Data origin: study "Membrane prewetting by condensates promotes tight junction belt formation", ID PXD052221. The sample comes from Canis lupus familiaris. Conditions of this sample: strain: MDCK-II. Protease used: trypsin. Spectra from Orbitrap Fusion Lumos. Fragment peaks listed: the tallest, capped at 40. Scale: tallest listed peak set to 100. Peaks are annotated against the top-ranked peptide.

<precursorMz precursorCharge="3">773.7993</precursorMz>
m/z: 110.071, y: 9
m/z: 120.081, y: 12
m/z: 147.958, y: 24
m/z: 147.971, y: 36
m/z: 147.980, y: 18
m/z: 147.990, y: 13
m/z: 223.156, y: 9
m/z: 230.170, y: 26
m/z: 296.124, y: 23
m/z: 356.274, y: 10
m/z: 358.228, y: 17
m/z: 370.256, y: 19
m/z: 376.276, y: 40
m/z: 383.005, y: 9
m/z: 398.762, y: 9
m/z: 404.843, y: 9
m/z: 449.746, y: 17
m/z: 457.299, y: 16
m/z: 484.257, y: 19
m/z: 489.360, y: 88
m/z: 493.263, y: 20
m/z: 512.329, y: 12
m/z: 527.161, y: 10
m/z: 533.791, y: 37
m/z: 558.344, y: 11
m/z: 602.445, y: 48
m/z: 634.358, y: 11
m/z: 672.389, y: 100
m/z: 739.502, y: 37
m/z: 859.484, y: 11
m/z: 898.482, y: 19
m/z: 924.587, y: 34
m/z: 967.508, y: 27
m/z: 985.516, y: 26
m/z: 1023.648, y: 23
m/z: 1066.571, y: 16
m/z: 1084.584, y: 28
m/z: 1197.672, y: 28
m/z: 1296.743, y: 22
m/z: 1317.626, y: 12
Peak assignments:
m/z 672.39: b(4)+
m/z 489.36: y(2)+
m/z 602.45: y(3)+
m/z 376.28: y(1)+
m/z 739.50: y(4)+
m/z 924.59: y(6)+
m/z 1197.67: b(9)+
m/z 1084.58: b(8)+
m/z 967.51: b(7)-H2O+
m/z 230.17: intact tag
m/z 985.52: b(7)+
m/z 1023.65: y(7)+
m/z 1296.74: b(10)+
m/z 898.48: b(6)+
m/z 370.26: y(4)++
m/z 358.23: b(1)+
m/z 1066.57: b(8)-H2O+
m/z 457.30: b(2)+
m/z 512.33: y(7)++
m/z 558.34: b(3)+
m/z 859.48: b(14)++
m/z 110.07: immonium H
Leading candidate: [TMT6plex]-QVTNPESVLVVGQHILK[TMT6plex]
Estimated probability: 99%
Runners-up: nothing close
Modifications: a TMT 6/10/11-plex tag on the N-terminus and a TMT 6/10/11-plex tag on K17
Chemical formula: C99[13C]8H181N25[15N]2O29
Calculated mass: 2318.3728 Da
Error: +1.4 ppm
Matched intensity: 69%
Bonds covered: 14 of 16
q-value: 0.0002
Protein match: Tyrosine--tRNA ligase (YARS2, A0A8C0PGU0)
Neutral mass: 2318.376 Da
Order not shown by the fragments: P5-E6, G12-Q13